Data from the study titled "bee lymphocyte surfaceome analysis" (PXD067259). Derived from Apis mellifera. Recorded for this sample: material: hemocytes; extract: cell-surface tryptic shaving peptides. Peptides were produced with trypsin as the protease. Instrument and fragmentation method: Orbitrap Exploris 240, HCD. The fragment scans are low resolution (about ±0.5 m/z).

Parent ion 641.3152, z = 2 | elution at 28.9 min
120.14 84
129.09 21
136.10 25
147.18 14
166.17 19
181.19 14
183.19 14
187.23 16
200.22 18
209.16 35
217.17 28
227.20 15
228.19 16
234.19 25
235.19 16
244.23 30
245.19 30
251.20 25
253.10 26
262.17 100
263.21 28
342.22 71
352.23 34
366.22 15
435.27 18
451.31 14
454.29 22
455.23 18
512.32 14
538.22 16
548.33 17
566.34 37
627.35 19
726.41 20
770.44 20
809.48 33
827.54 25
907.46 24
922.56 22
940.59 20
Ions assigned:
  342.22 y3
  770.44 y7
  907.46 y8
  454.29 y8^2+
  262.17 b2
  512.32 b4
  627.35 b5
  726.41 b6
  827.54 b7
  940.59 b8
  187.23 y2-H2O
  244.23 b2-H2O
  245.19 b2-NH3
  809.48 b7-H2O
  922.56 b8-H2O
  234.19 a2
Suggested sequence: FNIHDVTLHAD [99%]
Molecular formula: C57H84N16O18; Precursor mass error: +0.7 ppm; Intensity explained: 46%; Backbone bonds with an ion: 7 of 10; Measured neutral mass: 1280.616 Da; Order not shown by the fragments: F1-N2, H9-D11